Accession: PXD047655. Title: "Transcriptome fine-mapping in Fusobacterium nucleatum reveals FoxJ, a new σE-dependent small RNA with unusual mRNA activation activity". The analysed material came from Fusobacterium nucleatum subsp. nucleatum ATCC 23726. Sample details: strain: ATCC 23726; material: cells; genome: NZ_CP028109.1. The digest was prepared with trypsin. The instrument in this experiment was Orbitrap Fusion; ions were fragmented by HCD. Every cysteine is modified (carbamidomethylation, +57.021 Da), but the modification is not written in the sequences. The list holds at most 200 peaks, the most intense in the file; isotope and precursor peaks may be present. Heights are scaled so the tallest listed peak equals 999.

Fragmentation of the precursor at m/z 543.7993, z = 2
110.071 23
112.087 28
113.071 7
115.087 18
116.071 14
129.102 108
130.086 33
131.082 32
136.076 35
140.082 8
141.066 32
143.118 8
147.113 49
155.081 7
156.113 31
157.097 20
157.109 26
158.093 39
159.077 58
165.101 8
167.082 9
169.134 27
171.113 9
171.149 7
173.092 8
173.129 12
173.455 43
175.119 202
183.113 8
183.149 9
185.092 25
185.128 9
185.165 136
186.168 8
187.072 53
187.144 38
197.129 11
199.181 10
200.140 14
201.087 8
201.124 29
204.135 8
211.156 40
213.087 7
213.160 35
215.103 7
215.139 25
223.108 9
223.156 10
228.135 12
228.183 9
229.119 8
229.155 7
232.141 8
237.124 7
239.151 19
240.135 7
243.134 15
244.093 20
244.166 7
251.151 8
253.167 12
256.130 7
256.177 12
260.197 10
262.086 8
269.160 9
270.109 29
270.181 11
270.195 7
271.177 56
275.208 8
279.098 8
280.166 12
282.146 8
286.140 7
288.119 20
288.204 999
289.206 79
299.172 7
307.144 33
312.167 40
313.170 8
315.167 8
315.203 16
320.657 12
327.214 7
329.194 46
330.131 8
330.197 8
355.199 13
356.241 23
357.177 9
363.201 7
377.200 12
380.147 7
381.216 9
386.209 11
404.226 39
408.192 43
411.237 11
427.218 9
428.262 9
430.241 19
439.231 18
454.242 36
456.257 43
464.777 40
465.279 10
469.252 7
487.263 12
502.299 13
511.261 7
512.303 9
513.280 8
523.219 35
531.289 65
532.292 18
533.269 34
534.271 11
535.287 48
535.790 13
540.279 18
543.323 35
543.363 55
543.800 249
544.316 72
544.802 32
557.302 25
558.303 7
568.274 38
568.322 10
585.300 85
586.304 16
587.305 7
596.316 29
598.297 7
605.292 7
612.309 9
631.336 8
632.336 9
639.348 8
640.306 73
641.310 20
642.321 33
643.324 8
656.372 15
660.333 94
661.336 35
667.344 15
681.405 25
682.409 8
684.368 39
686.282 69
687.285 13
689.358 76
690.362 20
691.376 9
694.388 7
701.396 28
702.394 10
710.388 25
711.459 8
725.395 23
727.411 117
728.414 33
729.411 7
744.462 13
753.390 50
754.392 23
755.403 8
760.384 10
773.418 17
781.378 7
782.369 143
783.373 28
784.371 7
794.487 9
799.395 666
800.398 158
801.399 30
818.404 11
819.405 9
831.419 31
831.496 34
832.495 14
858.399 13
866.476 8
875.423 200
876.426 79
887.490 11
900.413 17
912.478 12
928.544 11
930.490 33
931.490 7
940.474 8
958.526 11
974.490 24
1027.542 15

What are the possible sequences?
RVAEEVDIR
Chance of being right: 99%

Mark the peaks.
m/z 112.087: immonium R-NH3
m/z 143.118: internal-VA-CO
m/z 157.109: y1-H2O
m/z 158.093: y1-NH3
m/z 171.113: internal-VA
m/z 173.092: internal-AE-CO
m/z 175.119: y1
m/z 201.087: internal-AE
m/z 201.124: internal-EV-CO
m/z 215.103: internal-VD
m/z 228.183: a2
m/z 229.119: internal-EV
m/z 239.151: b2-NH3
m/z 256.177: b2
m/z 270.195: y2-H2O
m/z 271.177: y2-NH3
m/z 288.204: y2
m/z 289.206: y2 isotope
m/z 327.214: b3
m/z 330.131: internal-AEE
m/z 428.262: a4
m/z 439.231: b4-NH3
m/z 456.257: b4
m/z 502.299: y4
m/z 535.287: precursor-NH3²⁺
m/z 535.790: precursor-NH3²⁺ isotope
m/z 543.800: precursor²⁺
m/z 557.302: a5
m/z 558.303: a5 isotope
m/z 568.274: b5-NH3
m/z 585.300: b5
m/z 586.304: b5 isotope
m/z 587.305: b5 2nd isotope
m/z 631.336: y5
m/z 656.372: a6
m/z 667.344: b6-NH3
m/z 684.368: b6
m/z 760.384: y6
m/z 781.378: b7-H2O
m/z 782.369: b7-NH3
m/z 783.373: b7-NH3 isotope
m/z 784.371: b7-NH3 2nd isotope
m/z 799.395: b7
m/z 800.398: b7 isotope
m/z 801.399: b7 2nd isotope
m/z 831.419: y7
m/z 912.478: b8
m/z 930.490: y8
m/z 931.490: y8 isotope

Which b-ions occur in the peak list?
b2, b3, b4, b5, b6, b7 and b8.

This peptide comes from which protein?
Ribosome-binding factor A (rbfA, Q8RHJ7), residues 84 to 92.

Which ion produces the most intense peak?
m/z 288.204 represents y2, namely the last 2 residues (IR), charge 1+.

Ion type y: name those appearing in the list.
y1, y2, y4, y5, y6, y7 and y8.